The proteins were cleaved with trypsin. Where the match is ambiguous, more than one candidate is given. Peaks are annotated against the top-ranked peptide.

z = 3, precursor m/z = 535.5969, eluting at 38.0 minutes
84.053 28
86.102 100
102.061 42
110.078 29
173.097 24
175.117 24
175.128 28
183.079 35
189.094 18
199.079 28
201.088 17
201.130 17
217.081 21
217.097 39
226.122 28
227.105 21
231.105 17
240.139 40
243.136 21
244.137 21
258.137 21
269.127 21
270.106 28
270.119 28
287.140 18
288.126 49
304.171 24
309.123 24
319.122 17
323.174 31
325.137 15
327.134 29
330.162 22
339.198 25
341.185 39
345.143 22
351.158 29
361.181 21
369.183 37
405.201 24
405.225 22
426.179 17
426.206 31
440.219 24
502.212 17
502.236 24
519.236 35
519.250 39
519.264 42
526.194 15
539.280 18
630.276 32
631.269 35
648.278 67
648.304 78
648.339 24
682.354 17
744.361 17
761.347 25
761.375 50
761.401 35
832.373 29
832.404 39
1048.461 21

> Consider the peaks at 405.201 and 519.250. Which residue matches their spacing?
The difference is 114.049, which corresponds to asparagine (N), residue mass 114.043.

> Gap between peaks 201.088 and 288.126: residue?
The two peaks differ by 87.038; this matches serine (S), residue mass 87.032.

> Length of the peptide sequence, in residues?
Residues: 15.

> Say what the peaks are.
m/z 175.12: y1
m/z 304.17: y2
m/z 405.20: y3
m/z 519.25: y4
m/z 648.30: y5
m/z 761.38: y6
m/z 832.40: y7
m/z 1048.46: y9
m/z 201.09: b2
m/z 288.13: b3
m/z 287.14: y2-NH3
m/z 502.24: y4-NH3
m/z 630.28: y5-H2O
m/z 631.27: y5-NH3
m/z 744.36: y6-NH3
m/z 183.08: b2-H2O
m/z 270.11: b3-H2O
m/z 369.18: b4-H2O
m/z 426.21: b5-H2O
m/z 539.28: b6-H2O
m/z 173.10: a2
m/z 327.13: internal ENT-H2O
m/z 330.16: internal LSE
m/z 345.14: internal ENT

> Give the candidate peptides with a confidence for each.
EASVGLSEAIENTER (99%)

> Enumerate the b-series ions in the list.
b2 and b3.

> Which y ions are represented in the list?
y1, y2, y3, y4, y5, y6, y7 and y9.

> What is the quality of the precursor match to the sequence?
m/z calculated: 535.5969. Resulting error: 0.0 ppm.